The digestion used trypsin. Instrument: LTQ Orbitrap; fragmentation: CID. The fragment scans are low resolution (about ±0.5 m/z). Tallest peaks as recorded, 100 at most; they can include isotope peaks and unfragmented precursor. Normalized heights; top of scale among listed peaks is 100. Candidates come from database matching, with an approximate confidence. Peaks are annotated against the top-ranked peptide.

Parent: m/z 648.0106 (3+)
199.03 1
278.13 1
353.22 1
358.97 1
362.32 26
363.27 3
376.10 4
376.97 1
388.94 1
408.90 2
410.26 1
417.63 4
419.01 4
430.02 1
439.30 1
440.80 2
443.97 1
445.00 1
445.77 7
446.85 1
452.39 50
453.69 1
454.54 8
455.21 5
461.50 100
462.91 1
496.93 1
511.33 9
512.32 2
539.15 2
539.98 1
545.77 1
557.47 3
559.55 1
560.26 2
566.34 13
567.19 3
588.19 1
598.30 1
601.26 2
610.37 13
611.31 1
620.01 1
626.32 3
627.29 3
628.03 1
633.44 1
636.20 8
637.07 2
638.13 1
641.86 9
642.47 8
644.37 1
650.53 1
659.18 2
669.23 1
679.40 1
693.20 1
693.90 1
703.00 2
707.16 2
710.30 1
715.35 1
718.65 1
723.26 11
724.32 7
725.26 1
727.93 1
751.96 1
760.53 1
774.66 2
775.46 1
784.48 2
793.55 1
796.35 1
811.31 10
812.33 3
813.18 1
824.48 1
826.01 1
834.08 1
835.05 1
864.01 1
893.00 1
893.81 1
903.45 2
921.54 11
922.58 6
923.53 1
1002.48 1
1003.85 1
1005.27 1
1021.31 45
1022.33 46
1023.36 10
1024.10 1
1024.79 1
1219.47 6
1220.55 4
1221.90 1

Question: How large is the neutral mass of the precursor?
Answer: A neutral mass of 1941.010 Da follows from (m/z − 1.00728) × 3.

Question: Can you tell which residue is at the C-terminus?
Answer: Lysine (K).

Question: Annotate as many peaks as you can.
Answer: [(362.32, "y4++"), (376.10, "y1"), (376.97, "y1 iso1"), (445.77, "b6-H2O++"), (452.39, "a2 or y6-H2O++"), (454.54, "b6++"), (461.50, "y6++"), (511.33, "b7++"), (566.34, "y8++"), (610.37, "b9++"), (626.32, "y3"), (641.86, "prec-H2O+++"), (723.26, "y4"), (811.31, "b5"), (812.33, "b5 iso1"), (903.45, "y6-H2O"), (921.54, "y6"), (922.58, "y6 iso1"), (1021.31, "b7"), (1219.47, "b9"), (1220.55, "b9 iso1")]

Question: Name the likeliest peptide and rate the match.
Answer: (tmt)-YSDDTPLPTPSYK(tmt)
Conf.: 0.99